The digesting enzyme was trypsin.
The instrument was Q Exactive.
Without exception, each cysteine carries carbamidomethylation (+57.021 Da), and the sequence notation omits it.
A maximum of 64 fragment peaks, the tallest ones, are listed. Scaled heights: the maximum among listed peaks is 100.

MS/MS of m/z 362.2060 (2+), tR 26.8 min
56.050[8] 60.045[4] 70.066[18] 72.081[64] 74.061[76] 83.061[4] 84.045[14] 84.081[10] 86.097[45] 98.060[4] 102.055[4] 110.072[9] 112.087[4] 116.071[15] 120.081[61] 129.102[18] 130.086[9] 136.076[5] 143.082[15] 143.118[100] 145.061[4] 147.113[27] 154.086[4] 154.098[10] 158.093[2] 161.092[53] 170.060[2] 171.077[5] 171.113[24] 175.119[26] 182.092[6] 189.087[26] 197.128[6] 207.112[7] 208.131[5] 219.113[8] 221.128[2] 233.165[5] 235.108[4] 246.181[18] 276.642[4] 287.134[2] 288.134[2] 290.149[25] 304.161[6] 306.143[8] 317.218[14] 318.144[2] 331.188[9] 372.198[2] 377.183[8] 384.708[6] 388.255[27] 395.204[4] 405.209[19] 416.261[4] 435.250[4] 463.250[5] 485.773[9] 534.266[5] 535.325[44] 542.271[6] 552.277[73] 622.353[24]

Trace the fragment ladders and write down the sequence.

Neutral mass 722.397 Da (precursor m/z 362.2060, 2+).

Beginning at water plus a proton (19.018), read the y ions from the C-terminus:
y1 147.113: +128.095 = K
y2 246.181: +99.068 = V
y3 317.218: +71.037 = A
y4 388.255: +71.037 = A
y5 535.325: +147.070 = F
y6 622.353: +87.028 = S
From the last y ion to the intact peptide (MH+): 101.05 = T

Assigned peptide TSFAAVK, theoretical mass 722.396 Da.

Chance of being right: 0.99
Annotated peaks: 143.118 is AV-CO internal | 74.061 is a1 | 72.081 is immonium V | 120.081 is immonium F | 161.092 is a2 | 535.325 is y5 | 147.113 is y1 | 388.255 is y4 | 189.087 is b2 | 290.149 is FAA internal | 171.113 is AV internal | 622.353 is y6 | 129.102 is y1-H2O | 246.181 is y2 | 143.082 is AA internal | 317.218 is y3 | 84.081 is immonium K-NH3 | 130.086 is y1-NH3 | 377.183 is SFAA internal | 219.113 is FA internal | 306.143 is SFA internal | 207.112 is SF-CO internal | 171.077 is b2-H2O | 235.108 is SF internal | 60.045 is immonium S | 288.134 is SFA-H2O internal | 318.144 is b3-H2O